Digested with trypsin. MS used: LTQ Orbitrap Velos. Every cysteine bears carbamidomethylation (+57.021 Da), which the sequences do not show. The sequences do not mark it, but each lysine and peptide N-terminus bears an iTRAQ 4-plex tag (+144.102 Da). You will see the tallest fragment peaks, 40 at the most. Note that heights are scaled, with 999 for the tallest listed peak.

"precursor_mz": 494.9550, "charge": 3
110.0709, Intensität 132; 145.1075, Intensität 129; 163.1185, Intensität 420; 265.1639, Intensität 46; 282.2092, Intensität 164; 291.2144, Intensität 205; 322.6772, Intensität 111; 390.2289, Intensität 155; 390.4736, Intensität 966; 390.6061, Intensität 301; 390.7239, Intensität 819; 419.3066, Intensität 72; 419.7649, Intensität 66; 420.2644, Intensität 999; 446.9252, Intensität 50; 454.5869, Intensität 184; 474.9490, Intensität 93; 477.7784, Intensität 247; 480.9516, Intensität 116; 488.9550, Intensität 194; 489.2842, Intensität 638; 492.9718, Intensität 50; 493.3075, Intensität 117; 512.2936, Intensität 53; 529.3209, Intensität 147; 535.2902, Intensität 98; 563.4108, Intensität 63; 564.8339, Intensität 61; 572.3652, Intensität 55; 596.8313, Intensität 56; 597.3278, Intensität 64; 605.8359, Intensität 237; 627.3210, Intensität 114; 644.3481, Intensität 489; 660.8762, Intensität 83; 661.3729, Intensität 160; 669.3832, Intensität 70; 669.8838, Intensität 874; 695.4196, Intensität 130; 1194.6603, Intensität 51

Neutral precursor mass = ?
1481.843 Da, found by subtracting 1.00728 from the m/z and multiplying the difference by 3.

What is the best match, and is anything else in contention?
LRDDFEKK
Probability correct: 90%

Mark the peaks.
{"145.1075": "intact tag", "265.1639": "b3 2+", "282.2092": "y2 2+", "291.2144": "y1", "322.6772": "b4 2+", "420.2644": "y4 2+", "477.7784": "y5 2+", "488.9550": "precursor-H2O 3+", "489.2842": "precursor-NH3 3+", "512.2936": "b3-NH3", "529.3209": "b3", "535.2902": "y6 2+", "563.4108": "y2", "596.8313": "b7 2+", "597.3278": "b7 2+ 13C", "627.3210": "b4-NH3", "644.3481": "b4"}

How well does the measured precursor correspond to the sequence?
Error in ppm: -9.1 (calculated m/z 494.9595).

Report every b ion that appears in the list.
b3, b4 and b7.